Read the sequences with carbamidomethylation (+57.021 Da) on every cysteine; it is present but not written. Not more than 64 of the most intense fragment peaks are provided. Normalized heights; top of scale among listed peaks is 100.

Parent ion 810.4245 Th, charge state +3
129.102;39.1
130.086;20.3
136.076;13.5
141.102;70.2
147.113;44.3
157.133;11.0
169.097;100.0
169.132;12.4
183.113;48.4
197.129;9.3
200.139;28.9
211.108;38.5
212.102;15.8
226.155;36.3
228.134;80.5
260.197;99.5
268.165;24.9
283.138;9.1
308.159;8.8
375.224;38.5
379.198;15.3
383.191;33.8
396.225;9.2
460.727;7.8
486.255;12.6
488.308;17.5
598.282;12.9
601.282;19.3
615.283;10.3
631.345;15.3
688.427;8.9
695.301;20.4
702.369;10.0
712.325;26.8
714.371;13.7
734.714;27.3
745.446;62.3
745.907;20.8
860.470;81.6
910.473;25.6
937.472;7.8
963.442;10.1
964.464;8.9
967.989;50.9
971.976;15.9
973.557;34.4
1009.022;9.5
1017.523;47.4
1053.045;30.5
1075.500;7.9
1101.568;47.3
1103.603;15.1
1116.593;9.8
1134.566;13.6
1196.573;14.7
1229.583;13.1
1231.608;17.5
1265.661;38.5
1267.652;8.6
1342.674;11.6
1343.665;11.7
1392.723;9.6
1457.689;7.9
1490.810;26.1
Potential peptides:
  INPAVDTNNPKYELN(+0.98)GSLLDIK - 0.99
PTMs: deamidation on N15
Theoretical neutral mass: 2428.2486 Da
Share of listed intensity explained: 76%
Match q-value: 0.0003
Protein match: Beta sliding clamp (dnaN, A0AAI8QI88)
Protein positions: 140-161
Residues the ladder does not order: I1-N2, T7-N9, P10-K11, Y12-E13, S17-L18
Explained peaks: y1-H2O = 129.102; y1-NH3 = 130.086; imm(Y) = 136.076; internal PA-CO = 141.102; y1 = 147.113; internal PA = 169.097; a2 = 200.139; b2-NH3 = 211.108; internal NP = 212.102; internal PK = 226.155; b2 = 228.134; y2 = 260.197; internal PAV = 268.165; internal NPA = 283.138; b3-NH3 = 308.159; y3 = 375.224; b4-NH3 = 379.198; internal PAVD = 383.191; b4 = 396.225; y4 = 488.308; internal PAVDTN = 598.282; internal PKYEL = 631.345; y6 = 688.427; y20+++ = 734.714; y7 = 745.446; y13++ = 745.907; y8 = 860.470; y16++ = 910.473; y17++ = 967.989; y9 = 973.557; y18++ = 1017.523; y19++ = 1053.045; y20++ = 1101.568; y11 = 1265.661; y13 = 1490.810

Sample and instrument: Species sampled: Helicobacter cinaedi CCUG 18818 = ATCC BAA-847. Proteolysis was carried out with trypsin. The mass spectrometer used for acquisition was Q Exactive HF.